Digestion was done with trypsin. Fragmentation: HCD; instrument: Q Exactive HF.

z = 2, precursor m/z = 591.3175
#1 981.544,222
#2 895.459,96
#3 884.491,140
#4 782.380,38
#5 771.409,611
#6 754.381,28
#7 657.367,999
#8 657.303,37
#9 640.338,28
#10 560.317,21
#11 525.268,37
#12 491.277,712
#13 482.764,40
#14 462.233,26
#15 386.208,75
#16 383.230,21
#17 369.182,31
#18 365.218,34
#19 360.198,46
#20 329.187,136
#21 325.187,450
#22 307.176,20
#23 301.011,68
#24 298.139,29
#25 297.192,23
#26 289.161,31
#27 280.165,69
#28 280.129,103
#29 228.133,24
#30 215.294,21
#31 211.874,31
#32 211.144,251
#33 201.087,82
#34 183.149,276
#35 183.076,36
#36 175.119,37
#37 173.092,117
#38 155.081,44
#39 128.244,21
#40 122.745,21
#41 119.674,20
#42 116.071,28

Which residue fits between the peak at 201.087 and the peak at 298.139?
Between the peaks lies a gap of 97.052, matching proline (P), for which the residue mass is 97.053.

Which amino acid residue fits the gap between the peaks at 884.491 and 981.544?
A difference of 97.053 is observed; it matches proline (P), residue mass 97.053.

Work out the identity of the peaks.
175.119: y1 +R, 289.161: y2 +N, 360.198: y3 +A, 560.317: y4 +K[Lactyl], 657.367: y5 +P, 329.187: y5++, 771.409: y6 +N, 386.208: y6++, 884.491: y7 +L, 981.544: y8 +P, 491.277: y8++, 201.087: b2 +EA, 298.139: b3 +P, 525.268: b5 +LN, 640.338: y5-NH3, 754.381: y6-NH3, 482.764: y8-NH3++, 183.076: b2-H2O, 280.129: b3-H2O, 173.092: a2, 183.149: int(PL-CO), 211.144: int(PL), 228.133: int(LN), 325.187: int(PLN)

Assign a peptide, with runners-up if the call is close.
EAPLNPK[Lactyl]ANR (probable, 90%)